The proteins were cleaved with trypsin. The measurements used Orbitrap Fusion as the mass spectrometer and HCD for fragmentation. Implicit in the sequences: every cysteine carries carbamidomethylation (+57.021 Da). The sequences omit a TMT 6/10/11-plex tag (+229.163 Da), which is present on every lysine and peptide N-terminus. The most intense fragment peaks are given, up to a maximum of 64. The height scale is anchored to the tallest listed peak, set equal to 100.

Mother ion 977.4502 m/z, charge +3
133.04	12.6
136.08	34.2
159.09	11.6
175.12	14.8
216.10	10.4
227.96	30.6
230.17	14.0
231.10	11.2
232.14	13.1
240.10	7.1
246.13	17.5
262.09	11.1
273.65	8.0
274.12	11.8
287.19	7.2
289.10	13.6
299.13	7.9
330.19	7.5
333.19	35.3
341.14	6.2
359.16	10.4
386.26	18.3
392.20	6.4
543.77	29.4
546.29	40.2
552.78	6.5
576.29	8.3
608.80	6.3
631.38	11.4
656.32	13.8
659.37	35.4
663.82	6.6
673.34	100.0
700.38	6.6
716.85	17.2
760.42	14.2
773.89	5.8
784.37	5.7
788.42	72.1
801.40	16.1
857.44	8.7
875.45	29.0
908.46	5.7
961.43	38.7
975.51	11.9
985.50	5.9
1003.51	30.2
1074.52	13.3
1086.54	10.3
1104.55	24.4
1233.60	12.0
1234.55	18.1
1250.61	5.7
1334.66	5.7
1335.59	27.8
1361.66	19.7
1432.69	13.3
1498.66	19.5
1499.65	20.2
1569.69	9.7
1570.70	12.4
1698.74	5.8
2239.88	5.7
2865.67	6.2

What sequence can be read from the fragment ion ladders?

The precursor at m/z 977.4502 with charge 3+ has a neutral mass of 2929.329 Da.

Reading from the C-terminal end, the y series starts at water plus a proton (19.018):
y1 175.12: +156.10 = R
y2 232.14: +57.02 = G
y3 333.19: +101.05 = T
y5 576.29: +243.10 = a gap that could be D + Q, or E + N, or G + W
y6 673.34: +97.05 = P
y7 801.40: +128.06 = Q
y8 961.43: +160.03 = C(+57.02)
y9 1074.52: +113.09 = L/I
y10 1234.55: +160.03 = C(+57.02)
y11 1335.59: +101.04 = T
y12 1498.66: +163.07 = Y
y13 1569.69: +71.03 = A
MH+ exceeds the last y ion by 1360.65, corresponding to an unresolved gap

Stepping through the b ions from the N-terminus, beginning from a proton (1.007):
b1 287.19: +286.18 = G with the terminal +229.16
b2 386.26: +99.07 = V
b3 546.29: +160.03 = C(+57.02)
b4 659.37: +113.08 = L/I
b5 788.42: +129.05 = E
b6 875.45: +87.03 = S
b7 1003.51: +128.06 = Q
b8 1104.55: +101.04 = T
b9 1233.60: +129.05 = E
b10 1361.66: +128.06 = Q
b11 1432.69: +71.03 = A

Putting the steps together: GVCLESQTEQAYTCLCQP(243.10 Da)TGR. This is not a full sequence. L = Leu or Ile.

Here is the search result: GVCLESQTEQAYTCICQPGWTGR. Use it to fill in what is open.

243.10 = GW (calculated 243.101)
Total: 2929.336 Da calculated, 2929.329 Da from the precursor.

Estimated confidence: firm
Fragment annotation: y1 at 175.12, y2 at 232.14, y3 at 333.19, y5 at 576.29, y6 at 673.34, y7 at 801.40, y8 at 961.43, y9 at 1074.52, y10 at 1234.55, y11 at 1335.59, y12 at 1498.66, y13 at 1569.69, b1 at 287.19, b2 at 386.26, b3 at 546.29, b4 at 659.37, b5 at 788.42, b6 at 875.45, b7 at 1003.51, b8 at 1104.55, b9 at 1233.60, b10 at 1361.66, b11 at 1432.69, y6-NH3 at 656.32, y7-NH3 at 784.37, y7-H2O²⁺ at 392.20, b6-H2O at 857.44, b7-H2O at 985.50, b8-H2O at 1086.54, a4 at 631.38, a5 at 760.42, a7 at 975.51, int. SQ at 216.10, int. TE at 231.10, int. CL-CO at 246.13, int. TC at 262.09, int. CL at 274.12, int. CQ at 289.10, int. QTE-H2O at 341.14, int. QTE at 359.16, imm(C(cam)) at 133.04, imm(Y) at 136.08, imm(W) at 159.09, cleaved tag at 230.17, y12+i at 1499.65, y13+i at 1570.70